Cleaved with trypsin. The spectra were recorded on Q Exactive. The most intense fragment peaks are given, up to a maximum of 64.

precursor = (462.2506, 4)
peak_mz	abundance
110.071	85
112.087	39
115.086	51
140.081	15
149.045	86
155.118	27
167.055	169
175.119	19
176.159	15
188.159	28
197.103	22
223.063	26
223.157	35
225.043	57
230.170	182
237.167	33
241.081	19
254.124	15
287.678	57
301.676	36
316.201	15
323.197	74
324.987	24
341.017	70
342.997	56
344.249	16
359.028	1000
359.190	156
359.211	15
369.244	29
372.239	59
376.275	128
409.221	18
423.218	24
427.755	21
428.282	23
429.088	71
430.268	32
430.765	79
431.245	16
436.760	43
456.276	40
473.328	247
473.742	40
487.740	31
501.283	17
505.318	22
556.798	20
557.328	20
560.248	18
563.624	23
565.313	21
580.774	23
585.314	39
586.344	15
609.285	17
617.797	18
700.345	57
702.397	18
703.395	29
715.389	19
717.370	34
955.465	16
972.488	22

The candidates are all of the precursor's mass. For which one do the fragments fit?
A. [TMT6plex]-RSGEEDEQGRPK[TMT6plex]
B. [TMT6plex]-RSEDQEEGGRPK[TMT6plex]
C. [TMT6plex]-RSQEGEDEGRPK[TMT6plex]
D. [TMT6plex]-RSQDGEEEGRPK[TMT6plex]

Answer: B
Series b and y, matched ions: 5 for A, 14 for B, 5 for C and 5 for D.

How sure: 0.99
Interpreted peaks: 376.275: y1 | 473.328: y2 | 237.167: y2²⁺ | 372.239: y5²⁺ | 436.760: y6²⁺ | 501.283: y7²⁺ | 565.313: y8²⁺ | 301.676: b3²⁺ | 717.370: b4 | 359.190: b4²⁺ | 423.218: b5²⁺ | 487.740: b6²⁺ | 580.774: b8²⁺ | 609.285: b9²⁺ | 427.755: y6-H2O²⁺ | 556.798: y8-NH3²⁺ | 456.276: b2-NH3 | 585.314: b3-NH3 | 700.345: b4-NH3 | 112.087: imm R-NH3 | 230.170: whole tag